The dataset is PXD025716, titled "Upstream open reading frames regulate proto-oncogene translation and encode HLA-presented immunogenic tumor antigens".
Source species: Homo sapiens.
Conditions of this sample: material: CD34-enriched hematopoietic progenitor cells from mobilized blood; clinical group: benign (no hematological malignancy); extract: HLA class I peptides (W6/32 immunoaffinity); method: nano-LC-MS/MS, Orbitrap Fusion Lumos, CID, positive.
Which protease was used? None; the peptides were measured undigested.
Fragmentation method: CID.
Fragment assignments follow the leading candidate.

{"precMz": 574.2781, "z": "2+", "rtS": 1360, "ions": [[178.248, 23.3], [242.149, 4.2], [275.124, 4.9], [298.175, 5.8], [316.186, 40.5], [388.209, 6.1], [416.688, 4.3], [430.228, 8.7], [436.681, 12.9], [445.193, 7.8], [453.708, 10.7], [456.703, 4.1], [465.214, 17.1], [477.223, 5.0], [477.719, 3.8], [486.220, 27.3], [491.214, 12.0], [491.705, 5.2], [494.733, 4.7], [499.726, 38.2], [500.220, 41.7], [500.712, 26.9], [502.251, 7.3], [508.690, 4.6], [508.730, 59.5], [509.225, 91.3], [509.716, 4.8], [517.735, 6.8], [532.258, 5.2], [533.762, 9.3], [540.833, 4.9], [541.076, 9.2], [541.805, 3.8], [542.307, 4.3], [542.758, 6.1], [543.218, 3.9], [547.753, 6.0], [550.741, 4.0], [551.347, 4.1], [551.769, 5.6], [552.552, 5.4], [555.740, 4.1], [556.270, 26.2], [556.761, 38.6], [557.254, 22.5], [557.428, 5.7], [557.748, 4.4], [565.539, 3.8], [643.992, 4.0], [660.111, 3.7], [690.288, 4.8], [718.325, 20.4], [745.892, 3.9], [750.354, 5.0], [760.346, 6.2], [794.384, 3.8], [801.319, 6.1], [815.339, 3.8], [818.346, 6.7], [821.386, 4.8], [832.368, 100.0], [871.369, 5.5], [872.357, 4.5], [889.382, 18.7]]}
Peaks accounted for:
  316.186 y3 +PSL
  430.228 y4 +N
  760.346 y7 +NTD
  275.124 b2 +HH
  388.209 b3 +I
  502.251 b4 +N
  718.325 b6 +TD
  832.368 b7 +N
  416.688 b7 2+
  465.214 b8 2+ +P
  508.730 b9 2+ +S
  298.175 y3-H2O
  815.339 b7-NH3
  456.703 b8-NH3 2+
  499.726 b9-H2O 2+
  500.220 b9-NH3 2+
Leading candidate: HHINTDNPSL (almost certain)
Formula: C48H74N16O17; Mass error: -0.1 ppm; Share of listed intensity explained: 42%; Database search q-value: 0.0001; From protein: Protein mono-ADP-ribosyltransferase PARP3 (PARP3, Q9Y6F1); Position in protein: 450-459